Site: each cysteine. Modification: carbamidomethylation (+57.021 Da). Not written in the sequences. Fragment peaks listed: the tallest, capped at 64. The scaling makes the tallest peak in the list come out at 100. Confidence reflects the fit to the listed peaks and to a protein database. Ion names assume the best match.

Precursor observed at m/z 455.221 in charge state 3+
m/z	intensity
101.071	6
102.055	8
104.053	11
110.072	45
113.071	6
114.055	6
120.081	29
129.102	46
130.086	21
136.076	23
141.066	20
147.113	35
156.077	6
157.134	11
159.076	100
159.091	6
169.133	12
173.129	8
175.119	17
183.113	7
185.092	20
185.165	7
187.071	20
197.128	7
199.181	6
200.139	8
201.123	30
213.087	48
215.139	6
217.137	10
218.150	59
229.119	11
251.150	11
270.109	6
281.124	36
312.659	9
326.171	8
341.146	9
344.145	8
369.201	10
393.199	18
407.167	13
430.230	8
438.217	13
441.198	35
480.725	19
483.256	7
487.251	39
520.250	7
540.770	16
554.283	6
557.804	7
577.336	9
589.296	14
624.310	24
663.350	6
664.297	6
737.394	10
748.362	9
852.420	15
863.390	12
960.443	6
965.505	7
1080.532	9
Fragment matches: immonium H = 110.072; y(1)-H2O = 129.102; y(1)-NH3 = 130.086; y(1) = 147.113; a(2) = 159.076; internal PD-CO = 185.092; b(2) = 187.071; y(2)-H2O = 200.139; y(2)-NH3 = 201.123; internal PD = 213.087; y(2) = 218.150; internal DI = 229.119; internal IH = 251.150; internal GPD = 270.109; y(6) 2+ = 312.659; internal PDI = 326.171; internal GPDA = 341.146; internal DID = 344.145; y(7) 2+ = 369.201; y(11) 3+ = 393.199; internal HGPD = 407.167; y(4) = 430.230; internal PDID = 441.198; y(9) 2+ = 483.256; y(5) = 487.251; y(10) 2+ = 540.770; internal PDIDI = 554.283; y(11) 2+ = 589.296; y(6) = 624.310; y(7) = 737.394; y(8) = 852.420; y(9) = 965.505; y(10) = 1080.532
Sequences that fit: {"DAPDIDIHGPDAK": "99%"}
Formula: C58H90N16O22 | Calculated mass: 1362.6416 Da | Matched intensity: 68%

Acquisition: This sample is of Homo sapiens origin. The sample: material: saliva; clinical group: healthy; fraction: 7. These are HCD spectra.